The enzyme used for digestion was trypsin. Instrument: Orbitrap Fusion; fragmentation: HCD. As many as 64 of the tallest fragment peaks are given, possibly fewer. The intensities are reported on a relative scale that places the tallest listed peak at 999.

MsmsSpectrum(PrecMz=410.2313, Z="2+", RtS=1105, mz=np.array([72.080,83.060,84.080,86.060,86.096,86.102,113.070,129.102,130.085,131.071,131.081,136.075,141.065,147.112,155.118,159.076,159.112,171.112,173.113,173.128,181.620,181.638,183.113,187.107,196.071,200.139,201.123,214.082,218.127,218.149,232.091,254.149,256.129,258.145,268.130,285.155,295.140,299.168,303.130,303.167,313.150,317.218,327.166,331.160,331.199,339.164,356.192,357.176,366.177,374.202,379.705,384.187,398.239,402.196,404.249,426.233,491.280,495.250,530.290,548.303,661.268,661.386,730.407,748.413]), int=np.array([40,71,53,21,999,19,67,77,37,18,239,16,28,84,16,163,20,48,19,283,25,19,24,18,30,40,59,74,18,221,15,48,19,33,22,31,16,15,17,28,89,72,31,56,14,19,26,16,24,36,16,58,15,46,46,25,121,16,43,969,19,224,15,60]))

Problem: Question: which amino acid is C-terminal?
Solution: Residue: lysine (K).

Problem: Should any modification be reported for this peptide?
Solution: No, none to report.

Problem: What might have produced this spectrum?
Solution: ASIGSSVAK
Est. probability: 99%
Other candidates: none in contention

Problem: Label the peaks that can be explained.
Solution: 86.096 [Imm-L/I], 548.303 [y6], 131.081 [a2], 661.386 [y7], 218.149 [y2], 159.076 [b2], 491.280 [y5], 147.112 [y1], 129.102 [y1-H2O], 214.082 [internal GSS-H2O], 317.218 [y3], 748.413 [y8], 201.123 [y2-NH3], 331.160 [internal GSSV], 84.080 [Imm-K-NH3], 171.112 [internal IG], 254.149 [b3-H2O], 404.249 [y4], 530.290 [y6-H2O], 200.139 [y2-H2O], 72.080 [Imm-V], 130.085 [y1-NH3], 258.145 [internal SIG], 141.065 [b2-H2O], 159.112 [internal SV-CO], 187.107 [internal SV], 730.407 [y8-H2O], 232.091 [internal GSS], 331.199 [y7^2]

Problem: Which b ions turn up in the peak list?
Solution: b2.

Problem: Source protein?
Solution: Elongation factor Tu, chloroplastic (TUFA, P17745), residues 104 to 112; number of other genes with the same peptide: 1.